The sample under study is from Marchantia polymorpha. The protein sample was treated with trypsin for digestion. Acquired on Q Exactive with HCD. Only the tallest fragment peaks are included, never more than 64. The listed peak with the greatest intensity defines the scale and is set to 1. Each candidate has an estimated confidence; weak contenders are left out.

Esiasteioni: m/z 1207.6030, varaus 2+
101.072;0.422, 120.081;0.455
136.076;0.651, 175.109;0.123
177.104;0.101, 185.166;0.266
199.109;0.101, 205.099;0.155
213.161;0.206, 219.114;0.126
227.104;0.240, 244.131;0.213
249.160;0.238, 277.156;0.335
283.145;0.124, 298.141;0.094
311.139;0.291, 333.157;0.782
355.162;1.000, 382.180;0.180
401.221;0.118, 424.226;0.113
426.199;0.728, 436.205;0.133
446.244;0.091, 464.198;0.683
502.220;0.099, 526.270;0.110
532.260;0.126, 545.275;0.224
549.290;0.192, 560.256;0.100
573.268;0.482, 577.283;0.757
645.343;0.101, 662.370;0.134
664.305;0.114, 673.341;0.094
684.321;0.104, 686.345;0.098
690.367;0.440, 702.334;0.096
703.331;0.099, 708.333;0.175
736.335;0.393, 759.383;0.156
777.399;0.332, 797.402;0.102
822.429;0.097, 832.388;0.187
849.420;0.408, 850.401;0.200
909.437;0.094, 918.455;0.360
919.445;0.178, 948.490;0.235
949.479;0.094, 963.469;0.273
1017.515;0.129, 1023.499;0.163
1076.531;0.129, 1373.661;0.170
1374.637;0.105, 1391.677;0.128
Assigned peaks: 175.109 [y2], 205.099 [b2], 333.157 [b3], 464.198 [b4], 577.283 [b5], 690.367 [b6], 777.399 [b7], 963.469 [b9], 909.437 [y8-NH3], 560.256 [b5-NH3], 673.341 [b6-NH3], 759.383 [b7-H2O], 177.104 [a2], 436.205 [a4], 549.290 [a5], 662.370 [a6], 355.162 [internal-PEQ], 382.180 [internal-AFY], 424.226 [internal-FYL], 426.199 [internal-PEQA], 573.268 [internal-PEQAF], 736.335 [internal-PEQAFY], 101.072 [imm(Q)], 120.081 [imm(F)], 136.076 [imm(Y)]
Candidate: GFQMILSGELDSLPEQAFYLVG
Assignment confidence: good
Modified residues: none
Elemental formula: C111H168N24O34S
Monoisotopic mass: 2413.1875 Da
Explained intensity: 58%
Species: Marchantia polymorpha
Precursor neutral mass: 2413.191 Da
Termini: one end was not made by the enzyme
Order not shown by the fragments: G1-F2, G8-E9, L10-L20, V21-G22